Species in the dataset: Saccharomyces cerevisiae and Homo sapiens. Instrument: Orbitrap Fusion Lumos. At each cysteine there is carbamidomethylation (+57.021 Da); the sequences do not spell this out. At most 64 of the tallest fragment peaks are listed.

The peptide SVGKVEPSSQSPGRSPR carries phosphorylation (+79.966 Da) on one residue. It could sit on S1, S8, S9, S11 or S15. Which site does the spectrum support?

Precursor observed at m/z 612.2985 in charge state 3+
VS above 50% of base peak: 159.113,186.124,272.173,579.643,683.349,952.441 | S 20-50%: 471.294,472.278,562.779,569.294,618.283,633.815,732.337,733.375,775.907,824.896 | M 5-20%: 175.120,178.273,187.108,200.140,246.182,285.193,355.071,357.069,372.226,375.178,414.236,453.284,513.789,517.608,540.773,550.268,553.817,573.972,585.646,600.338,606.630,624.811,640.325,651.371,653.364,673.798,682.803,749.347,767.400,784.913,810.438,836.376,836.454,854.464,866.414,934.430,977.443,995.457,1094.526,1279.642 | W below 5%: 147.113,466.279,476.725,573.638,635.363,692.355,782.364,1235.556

What is seen for y6²⁺ at 375.178 and y6 at 749.347 fits S15 and does not fit S11. For y6²⁺ at 375.178, y6 at 749.347 and y7 at 836.376, S15 gives a match and placement on S9 gives none. Putting the modification on S15 matches y6²⁺ at 375.178, y6 at 749.347 and y7 at 836.376; putting it on S8 does not. Site assignment: S15 (SVGKVEPSSQSPGRS[Phospho]PR).

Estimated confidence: 0.99
Peak identities: 159.113: a2; 175.120: y1; 186.124: int. GK; 187.108: b2; 272.173: y2; 285.193: int. VGK; 372.226: b4; 375.178: y6²⁺; 414.236: int. GKVE; 453.284: b5-H2O; 471.294: b5; 550.268: y15³⁺; 569.294: y11-H3PO4²⁺; 579.643: parent-H3PO4³⁺; 600.338: b6; 606.630: parent-NH3³⁺; 618.283: y11²⁺; 633.815: y12-H3PO4²⁺; 651.371: y6-H3PO4; 673.798: y12-H2O²⁺; 682.803: y12²⁺; 683.349: y13-H3PO4²⁺; 732.337: y13²⁺; 733.375: b15-H3PO4²⁺; 749.347: y6; 767.400: b8-NH3; 775.907: y15-H3PO4²⁺; 782.364: b15²⁺; 824.896: y15²⁺; 836.376: y7; 1235.556: y11